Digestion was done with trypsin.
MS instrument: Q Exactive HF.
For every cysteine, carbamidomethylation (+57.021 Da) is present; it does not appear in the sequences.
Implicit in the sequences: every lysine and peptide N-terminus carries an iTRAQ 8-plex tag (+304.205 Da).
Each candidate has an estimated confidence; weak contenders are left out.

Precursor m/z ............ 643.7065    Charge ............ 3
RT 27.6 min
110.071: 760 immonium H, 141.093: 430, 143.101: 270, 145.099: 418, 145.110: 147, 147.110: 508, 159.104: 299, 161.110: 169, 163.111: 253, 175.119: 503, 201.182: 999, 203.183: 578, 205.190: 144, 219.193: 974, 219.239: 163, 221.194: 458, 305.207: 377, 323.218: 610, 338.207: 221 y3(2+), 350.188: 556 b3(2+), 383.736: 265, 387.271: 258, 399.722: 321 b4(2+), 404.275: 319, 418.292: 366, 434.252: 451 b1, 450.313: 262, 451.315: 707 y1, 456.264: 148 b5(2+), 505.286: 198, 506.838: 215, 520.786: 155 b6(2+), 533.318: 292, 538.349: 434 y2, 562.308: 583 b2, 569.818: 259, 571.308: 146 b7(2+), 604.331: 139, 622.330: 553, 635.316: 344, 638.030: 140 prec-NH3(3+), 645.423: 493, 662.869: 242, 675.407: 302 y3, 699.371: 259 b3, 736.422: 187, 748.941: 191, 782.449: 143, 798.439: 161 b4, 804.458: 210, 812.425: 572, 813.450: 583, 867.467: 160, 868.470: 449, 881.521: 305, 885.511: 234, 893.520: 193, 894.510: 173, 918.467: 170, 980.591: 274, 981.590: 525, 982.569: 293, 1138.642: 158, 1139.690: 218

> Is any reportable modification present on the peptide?
No, there is none to report.

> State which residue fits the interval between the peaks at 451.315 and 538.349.
The separation is 87.034, consistent with serine (S) at residue mass 87.032.

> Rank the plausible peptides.
EQHVIETLHSK, probability 99%

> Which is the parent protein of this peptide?
T-complex protein 1 subunit epsilon (C7M84_020923, A0A3R7P4W6), residues 503 to 513.